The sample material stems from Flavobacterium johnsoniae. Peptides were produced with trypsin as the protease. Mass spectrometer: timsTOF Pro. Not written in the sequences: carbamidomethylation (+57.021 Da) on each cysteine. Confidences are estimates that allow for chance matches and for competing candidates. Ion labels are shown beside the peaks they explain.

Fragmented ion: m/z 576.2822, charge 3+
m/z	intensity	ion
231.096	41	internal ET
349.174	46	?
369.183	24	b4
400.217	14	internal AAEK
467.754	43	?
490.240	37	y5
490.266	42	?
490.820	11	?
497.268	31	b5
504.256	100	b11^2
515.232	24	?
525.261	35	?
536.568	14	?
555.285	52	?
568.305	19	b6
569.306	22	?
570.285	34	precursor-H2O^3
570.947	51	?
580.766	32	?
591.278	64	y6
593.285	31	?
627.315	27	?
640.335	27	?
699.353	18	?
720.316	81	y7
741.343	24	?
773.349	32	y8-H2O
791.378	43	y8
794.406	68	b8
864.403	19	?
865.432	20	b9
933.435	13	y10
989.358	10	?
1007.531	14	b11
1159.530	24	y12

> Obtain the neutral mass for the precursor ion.
The value is 1725.825 Da, the product of (m/z − 1.00728) and 3.

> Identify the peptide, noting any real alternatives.
PAAEKAPEAAAETSNGGR (confident)

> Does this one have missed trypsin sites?
1 (after K5).

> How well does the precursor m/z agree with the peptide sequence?
Error -2.0 ppm vs. calculated m/z 576.2833.

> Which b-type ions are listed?
b4, b5, b6, b8, b9 and b11.

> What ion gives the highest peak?
For m/z 504.256, the assignment is b11^2: the first 11 residues (PAAEKAPEAAA), charge 2+.